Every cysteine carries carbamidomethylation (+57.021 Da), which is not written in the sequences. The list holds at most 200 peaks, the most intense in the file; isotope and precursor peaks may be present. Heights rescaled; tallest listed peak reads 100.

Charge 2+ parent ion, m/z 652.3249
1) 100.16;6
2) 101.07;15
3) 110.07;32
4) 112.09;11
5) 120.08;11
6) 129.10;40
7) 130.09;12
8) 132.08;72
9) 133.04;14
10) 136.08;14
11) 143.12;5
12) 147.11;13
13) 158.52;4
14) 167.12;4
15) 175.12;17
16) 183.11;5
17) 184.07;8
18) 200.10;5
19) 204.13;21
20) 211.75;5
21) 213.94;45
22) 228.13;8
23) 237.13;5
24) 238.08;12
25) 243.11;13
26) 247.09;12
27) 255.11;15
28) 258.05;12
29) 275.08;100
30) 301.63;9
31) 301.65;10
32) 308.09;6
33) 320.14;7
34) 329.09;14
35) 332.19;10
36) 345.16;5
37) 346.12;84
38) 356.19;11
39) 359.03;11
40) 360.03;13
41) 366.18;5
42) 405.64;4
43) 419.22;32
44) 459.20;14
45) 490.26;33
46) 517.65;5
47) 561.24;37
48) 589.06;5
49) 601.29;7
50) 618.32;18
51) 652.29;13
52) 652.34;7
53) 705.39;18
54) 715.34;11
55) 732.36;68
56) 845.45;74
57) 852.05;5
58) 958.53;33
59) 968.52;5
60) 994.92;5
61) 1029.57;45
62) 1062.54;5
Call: NCALLNQASQGK
Est. probability: 0.99
Also possible: none close
Modifications: only the fixed ones | Calculated mass: 1302.6350 Da | Error: +0.2 ppm | Share of listed intensity explained: 62% | Neutral mass: 1302.635 Da | Stretches of unproven order: N1-C2
Explained peaks:
- 101.07: immonium Q
- 129.10: y1-18
- 130.09: y1-17
- 133.04: immonium C(cam)
- 147.11: y1
- 200.10: internal QA
- 204.13: y2
- 228.13: internal LN
- 243.11: internal NQ
- 247.09: a2
- 258.05: b2-17
- 275.08: b2
- 329.09: b3-17
- 332.19: y3
- 345.16: internal CAL
- 346.12: b3
- 356.19: internal LNQ
- 419.22: y4
- 459.20: b4
- 490.26: y5
- 601.29: y6-17
- 618.32: y6
- 715.34: y7-17
- 732.36: y7
- 845.45: y8
- 958.53: y9
- 1029.57: y10

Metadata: Organism of origin: Xenopus laevis. Sample conditions: material: calvaria bone (frontoparietal); time: stage NF60 (metamorphic tadpole). The proteins underwent trypsin digestion. Acquisition instrument: Q Exactive HF-X. The software merged each recognised isotope cluster into one peak at charge 1.